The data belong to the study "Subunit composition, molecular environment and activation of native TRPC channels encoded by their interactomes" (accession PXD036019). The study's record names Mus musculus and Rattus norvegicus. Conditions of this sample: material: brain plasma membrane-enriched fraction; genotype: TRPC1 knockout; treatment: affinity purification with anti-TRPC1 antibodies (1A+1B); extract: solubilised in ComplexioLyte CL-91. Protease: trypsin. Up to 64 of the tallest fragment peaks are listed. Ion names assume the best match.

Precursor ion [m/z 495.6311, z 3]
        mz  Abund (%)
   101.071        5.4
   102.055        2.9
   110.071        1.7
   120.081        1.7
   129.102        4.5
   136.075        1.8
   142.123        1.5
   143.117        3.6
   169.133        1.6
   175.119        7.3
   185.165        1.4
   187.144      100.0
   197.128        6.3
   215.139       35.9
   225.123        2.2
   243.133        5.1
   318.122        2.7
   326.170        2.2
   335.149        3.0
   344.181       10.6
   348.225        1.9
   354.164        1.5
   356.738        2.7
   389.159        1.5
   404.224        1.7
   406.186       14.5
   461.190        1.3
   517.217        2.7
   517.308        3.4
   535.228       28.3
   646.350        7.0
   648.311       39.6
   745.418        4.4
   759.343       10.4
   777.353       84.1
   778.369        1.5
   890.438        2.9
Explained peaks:
175.119,y1
404.224,y3
517.308,y4
646.350,y5
745.418,y6
101.071,immonium Q
102.055,immonium E
Rank 1: KLKEQIVELQTR
How sure: 0.90
Modifications: none
Elemental formula: C65H117N19O20
Mass error: -0.5 ppm
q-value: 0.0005
Protein: RB1-inducible coiled-coil protein 1 (Rb1cc1, Q9ESK9)
Position in protein: 1167-1178
Observed mass: 1483.871 Da
Residues whose order the peaks leave open: K1-I6, Q10-T11
Probable co-eluting peptide: TLEIEAC[+57.0215]R [z=2] - b2 215.139, y2 335.149, b3 344.181, y3 406.186, y4 535.228, y5 648.311, y6 777.353, y7 890.438